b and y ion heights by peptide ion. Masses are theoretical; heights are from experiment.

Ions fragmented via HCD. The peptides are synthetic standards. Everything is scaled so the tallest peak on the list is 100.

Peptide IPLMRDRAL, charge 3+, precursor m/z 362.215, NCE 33
132.102 3 y1
203.139 1 y2
211.144 8 b2
315.688 1 y5 2+
359.240 10 y3
381.208 30 y6 2+
437.750 44 y7 2+
455.269 1 b4
474.267 5 y4
477.271 2 b8 2+
486.276 100 y8 2+
761.409 1 y6
874.493 1 y7

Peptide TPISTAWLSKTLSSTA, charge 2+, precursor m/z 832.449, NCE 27
191.103 43 y2
199.108 33 b2
278.135 24 y3
312.192 57 b3
365.167 22 y4
399.224 38 b4
478.251 8 y5
500.271 20 b5
543.303 11 b10 2+
571.309 59 b6
579.298 13 y6
593.827 14 b11 2+
650.369 11 b12 2+
693.885 14 b13 2+
707.393 32 y7
733.398 5 y14 2+
737.401 15 b14 2+
757.388 46 b7
781.925 25 y15 2+
787.925 16 b15 2+
794.425 100 y8
870.472 52 b8
907.509 68 y9
957.504 14 b9
1085.599 14 b10
1093.589 90 y10
1164.626 41 y11
1186.647 16 b11
1265.674 28 y12
1299.731 28 b12
1352.706 48 y13
1386.763 17 b13
1465.790 10 y14
1473.795 6 b14

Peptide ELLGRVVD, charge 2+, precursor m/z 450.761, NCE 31
134.045 14 y1
233.113 6 y2
243.134 13 b2
329.698 8 y6 2+
332.182 1 y3
356.218 1 b3
386.240 1 y7 2+
488.283 4 y4
545.304 98 y5
569.341 2 b5
658.388 100 y6
668.409 4 b6
767.477 1 b7
771.472 4 y7